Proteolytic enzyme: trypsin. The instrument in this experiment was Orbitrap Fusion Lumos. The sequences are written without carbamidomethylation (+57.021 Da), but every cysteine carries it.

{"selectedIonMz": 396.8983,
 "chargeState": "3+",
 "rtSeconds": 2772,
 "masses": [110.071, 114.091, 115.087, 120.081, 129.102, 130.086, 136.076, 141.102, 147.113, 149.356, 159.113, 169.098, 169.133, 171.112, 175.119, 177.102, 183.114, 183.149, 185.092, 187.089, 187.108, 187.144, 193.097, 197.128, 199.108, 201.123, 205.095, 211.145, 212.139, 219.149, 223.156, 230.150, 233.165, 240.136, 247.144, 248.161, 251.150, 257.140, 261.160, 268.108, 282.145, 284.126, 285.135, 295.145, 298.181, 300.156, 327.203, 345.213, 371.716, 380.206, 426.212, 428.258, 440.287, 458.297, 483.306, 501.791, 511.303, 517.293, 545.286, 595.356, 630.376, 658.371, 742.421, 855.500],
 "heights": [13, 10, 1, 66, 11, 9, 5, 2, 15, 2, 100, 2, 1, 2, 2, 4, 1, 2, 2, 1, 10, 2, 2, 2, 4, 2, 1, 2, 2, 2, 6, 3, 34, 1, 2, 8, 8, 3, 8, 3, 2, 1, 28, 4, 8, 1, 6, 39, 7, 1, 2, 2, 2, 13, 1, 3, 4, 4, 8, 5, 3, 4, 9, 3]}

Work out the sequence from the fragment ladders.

The precursor's neutral mass is 1187.673 Da, given m/z 396.8983 and charge 3+.

Starting from water plus a proton (19.018), the y series reads from the C-terminus:
y1 147.113: +128.095 = K
y2 248.161: +101.048 = T
y3 345.213: +97.052 = P
y4 458.297: +113.084 = L/I
y5 595.356: +137.059 = H
y6 742.421: +147.065 = F
y7 855.500: +113.079 = L/I
From the end of the y ladder to the whole peptide (MH+): 333.18 = a stretch that the mass alone does not identify

That gives <gap 333.18>LFHLPTK; these steps do not settle the rest. Each L may be isoleucine.

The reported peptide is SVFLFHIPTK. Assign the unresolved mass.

The gap of 333.18 is SVF, calculated 333.169.
Its calculated mass is 1187.670 Da, and the precursor gives 1187.673.

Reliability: 99%
Marked peaks: 110.071 imm. H, 120.081 imm. F, 129.102 y1-H2O, 130.086 y1-NH3, 147.113 y1, 159.113 a2, 169.098 b2-H2O, 171.112 int. PT-CO, 183.149 int. IP-CO, 187.108 b2, 199.108 int. PT, 211.145 int. IP, 219.149 int. VF-CO, 223.156 int. HI-CO, 230.150 y2-H2O, 233.165 int. FL-CO, 247.144 int. VF, 248.161 y2, 251.150 int. HI, 257.140 int. FH-CO, 261.160 int. FL, 285.135 int. FH, 298.181 y5²⁺, 327.203 y3-H2O, 345.213 y3, 371.716 y6²⁺, 428.258 y7²⁺, 440.287 y4-H2O, 458.297 y4, 501.791 y8²⁺, 511.303 int. LFHI, 545.286 int. FLFH, 595.356 y5, 742.421 y6, 855.500 y7